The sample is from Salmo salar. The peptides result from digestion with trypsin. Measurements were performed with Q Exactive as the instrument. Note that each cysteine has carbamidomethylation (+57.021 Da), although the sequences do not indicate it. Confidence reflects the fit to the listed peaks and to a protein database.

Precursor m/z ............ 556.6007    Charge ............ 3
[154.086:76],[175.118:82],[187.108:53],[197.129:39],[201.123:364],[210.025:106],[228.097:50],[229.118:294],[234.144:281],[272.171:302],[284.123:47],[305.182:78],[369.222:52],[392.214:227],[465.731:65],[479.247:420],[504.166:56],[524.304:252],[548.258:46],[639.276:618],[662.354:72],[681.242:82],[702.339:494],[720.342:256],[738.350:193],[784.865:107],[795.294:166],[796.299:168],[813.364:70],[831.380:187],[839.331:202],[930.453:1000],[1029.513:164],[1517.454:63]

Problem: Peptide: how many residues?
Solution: The peptide is 15 residues long.

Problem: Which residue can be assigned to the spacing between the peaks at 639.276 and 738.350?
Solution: Between the peaks lies a gap of 99.074, matching valine (V), for which the residue mass is 99.068.

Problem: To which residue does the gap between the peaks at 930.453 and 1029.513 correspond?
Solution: The spacing of 99.060 matches valine (V), whose residue mass is 99.068.

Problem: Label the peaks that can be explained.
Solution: 234.14 = y2; 305.18 = y3; 392.21 = y4; 479.25 = y5; 639.28 = y6; 738.35 = y7; 720.34 = y13(2+); 784.87 = y14(2+); 229.12 = b2; 930.45 = b8; 465.73 = b8(2+); 1029.51 = b9; 201.12 = a2

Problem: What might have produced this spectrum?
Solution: VELRETSDVCSSASK
How sure: 99%